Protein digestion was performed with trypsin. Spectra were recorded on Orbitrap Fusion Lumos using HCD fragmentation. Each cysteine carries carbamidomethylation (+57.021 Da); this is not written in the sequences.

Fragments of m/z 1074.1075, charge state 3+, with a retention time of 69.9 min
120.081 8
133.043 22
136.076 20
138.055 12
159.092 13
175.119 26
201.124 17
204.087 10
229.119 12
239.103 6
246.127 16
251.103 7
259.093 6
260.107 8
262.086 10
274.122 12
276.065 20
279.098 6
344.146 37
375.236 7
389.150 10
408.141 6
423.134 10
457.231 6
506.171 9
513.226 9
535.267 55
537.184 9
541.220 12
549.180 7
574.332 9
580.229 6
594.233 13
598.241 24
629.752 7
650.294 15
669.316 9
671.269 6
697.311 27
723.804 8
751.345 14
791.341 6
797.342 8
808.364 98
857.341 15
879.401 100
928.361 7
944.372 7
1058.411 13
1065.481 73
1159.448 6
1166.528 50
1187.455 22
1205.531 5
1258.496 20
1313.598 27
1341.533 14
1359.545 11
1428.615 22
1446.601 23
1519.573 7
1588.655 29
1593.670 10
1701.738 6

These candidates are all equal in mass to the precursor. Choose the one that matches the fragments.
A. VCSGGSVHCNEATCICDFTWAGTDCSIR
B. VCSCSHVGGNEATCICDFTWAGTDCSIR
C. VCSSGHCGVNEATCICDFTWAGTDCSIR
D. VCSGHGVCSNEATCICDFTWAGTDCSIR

Answer: D (VCSGHGVCSNEATCICDFTWAGTDCSIR).

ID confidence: 99%
Fragment ions: 120.08 [imm. F]; 133.04 [imm. C(cam)]; 159.09 [imm. W]; 175.12 [y(1)]; 201.12 [int. SI]; 246.13 [int. CI-CO]; 260.11 [b(2)]; 262.09 [int. TC]; 274.12 [int. CI]; 276.07 [int. CD]; 375.24 [y(3)]; 389.15 [int. ICD]; 423.13 [int. CDF]; 513.23 [a(5)]; 535.27 [y(4)]; 541.22 [b(5)]; 549.18 [int. CICD]; 580.23 [b(6)-H2O]; 594.23 [b(11)(2+)]; 598.24 [b(6)]; 629.75 [b(12)(2+)]; 650.29 [y(5)]; 669.32 [a(7)]; 671.27 [b(13)-H2O(2+)]; 697.31 [b(7)]; 751.35 [y(6)]; 791.34 [y(7)-NH3]; 808.36 [y(7)]; 857.34 [b(8)]; 879.40 [y(8)]; 944.37 [b(9)]; 1058.41 [b(10)]; 1065.48 [y(9)]; 1166.53 [y(10)]; 1187.46 [b(11)]; 1258.50 [b(12)]; 1313.60 [y(11)]; 1341.53 [b(13)-H2O]; 1359.55 [b(13)]; 1428.62 [y(12)]; 1519.57 [b(14)]; 1588.66 [y(13)]; 1701.74 [y(14)]